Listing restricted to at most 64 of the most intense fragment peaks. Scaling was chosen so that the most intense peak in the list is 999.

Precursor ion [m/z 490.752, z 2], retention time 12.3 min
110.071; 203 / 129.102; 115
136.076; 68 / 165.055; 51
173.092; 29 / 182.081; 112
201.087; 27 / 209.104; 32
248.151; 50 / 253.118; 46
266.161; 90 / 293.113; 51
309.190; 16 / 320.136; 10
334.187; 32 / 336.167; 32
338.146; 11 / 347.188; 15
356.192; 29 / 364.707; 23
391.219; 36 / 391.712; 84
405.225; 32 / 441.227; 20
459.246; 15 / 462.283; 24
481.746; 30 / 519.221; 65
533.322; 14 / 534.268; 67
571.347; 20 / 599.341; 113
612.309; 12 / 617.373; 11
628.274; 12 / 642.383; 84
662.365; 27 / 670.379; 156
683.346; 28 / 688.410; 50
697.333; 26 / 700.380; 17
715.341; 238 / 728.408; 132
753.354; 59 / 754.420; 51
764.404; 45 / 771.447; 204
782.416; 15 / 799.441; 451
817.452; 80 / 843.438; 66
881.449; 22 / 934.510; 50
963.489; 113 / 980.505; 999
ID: HKPVHAEY
Match confidence: 0.99
Formula: C45H65N13O12
Matched intensity: 34%
Bond coverage: 6 of 7
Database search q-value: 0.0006
Measured neutral mass: 979.489 Da
Residues whose order the peaks leave open: P3-V4
Interpreted peaks:
110.071 → imm. H
136.076 → imm. Y
182.081 → y1
248.151 → b2-H2O
266.161 → b2
293.113 → y2-H2O
320.136 → HAE-H2O internal
334.187 → PVH internal
338.146 → HAE internal
405.225 → PVHA internal
462.283 → b4
481.746 → p-H2O++
519.221 → y4
534.268 → PVHAE internal
571.347 → a5
599.341 → b5
642.383 → a6
670.379 → b6
697.333 → y6-H2O
715.341 → y6
843.438 → y7

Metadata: The sample originates from Homo sapiens. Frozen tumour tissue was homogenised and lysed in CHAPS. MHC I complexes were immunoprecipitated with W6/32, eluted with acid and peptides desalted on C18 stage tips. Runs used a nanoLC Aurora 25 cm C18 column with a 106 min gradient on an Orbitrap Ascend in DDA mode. Sample details: material: primary tumor tissue (colon); clinical group: colorectal adenocarcinoma; extract: HLA class I peptides (W6/32 immunoprecipitation). Note that the peptides were measured with no protease digestion. The peptides were measured on Orbitrap Ascend.